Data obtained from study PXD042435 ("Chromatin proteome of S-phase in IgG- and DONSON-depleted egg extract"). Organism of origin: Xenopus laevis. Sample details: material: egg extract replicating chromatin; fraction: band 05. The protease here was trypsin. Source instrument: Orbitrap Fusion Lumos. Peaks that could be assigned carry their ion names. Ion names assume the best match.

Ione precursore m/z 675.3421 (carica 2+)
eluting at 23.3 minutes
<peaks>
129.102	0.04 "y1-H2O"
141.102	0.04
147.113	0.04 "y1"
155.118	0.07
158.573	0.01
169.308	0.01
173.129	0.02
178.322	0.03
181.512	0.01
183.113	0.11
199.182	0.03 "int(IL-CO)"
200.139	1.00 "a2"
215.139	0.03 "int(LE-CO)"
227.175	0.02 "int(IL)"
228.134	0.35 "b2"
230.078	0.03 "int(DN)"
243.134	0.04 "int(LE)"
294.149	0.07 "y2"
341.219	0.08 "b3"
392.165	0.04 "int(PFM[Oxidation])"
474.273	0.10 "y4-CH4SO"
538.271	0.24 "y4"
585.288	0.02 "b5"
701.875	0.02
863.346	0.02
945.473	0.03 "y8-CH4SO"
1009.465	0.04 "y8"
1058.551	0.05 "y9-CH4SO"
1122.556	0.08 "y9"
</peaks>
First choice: NILEDNLPFM[Oxidation]K
Probability correct: 99%
Chemical formula: C60H96N14O19S | Error: -0.0 ppm | Share of listed intensity explained: 87% | Bond coverage: 6 of 10 | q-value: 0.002 | Measured neutral mass: 1348.670 Da | Order not shown by the fragments: N1-I2, E4-D5, N6-L7, P8-F9